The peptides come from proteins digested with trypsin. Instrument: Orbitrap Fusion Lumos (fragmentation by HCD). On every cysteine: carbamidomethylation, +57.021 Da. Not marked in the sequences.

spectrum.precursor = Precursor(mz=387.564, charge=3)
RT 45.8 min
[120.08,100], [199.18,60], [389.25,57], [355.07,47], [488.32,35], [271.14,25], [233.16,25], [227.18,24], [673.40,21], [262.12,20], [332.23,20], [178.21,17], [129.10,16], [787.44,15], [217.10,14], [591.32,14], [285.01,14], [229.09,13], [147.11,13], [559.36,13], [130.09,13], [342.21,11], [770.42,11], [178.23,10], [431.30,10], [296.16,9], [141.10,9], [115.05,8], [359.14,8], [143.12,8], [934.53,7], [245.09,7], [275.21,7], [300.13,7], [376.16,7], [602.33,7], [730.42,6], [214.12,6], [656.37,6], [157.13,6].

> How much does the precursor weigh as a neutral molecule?
That works out to 1159.670 Da: (m/z − 1.00728) × 3.

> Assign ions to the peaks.
y1+ (147.11) | y2+ (389.25) | y3+ (488.32) | y4+ (559.36) | y5+ (673.40) | y6+ (787.44) | b2+ (227.18) | b5+ (602.33) | y1-H2O+ (129.10) | y1-NH3+ (130.09) | y5-NH3+ (656.37) | y6-NH3+ (770.42) | a2+ (199.18) | NN internal (229.09) | FN internal (262.12) | NNA internal (300.13) | VK(+114.04) internal (342.21) | FNN internal (376.16) | immonium F (120.08)

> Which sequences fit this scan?
ILFNNAVK(+114.04)K
Estimated confidence: 99%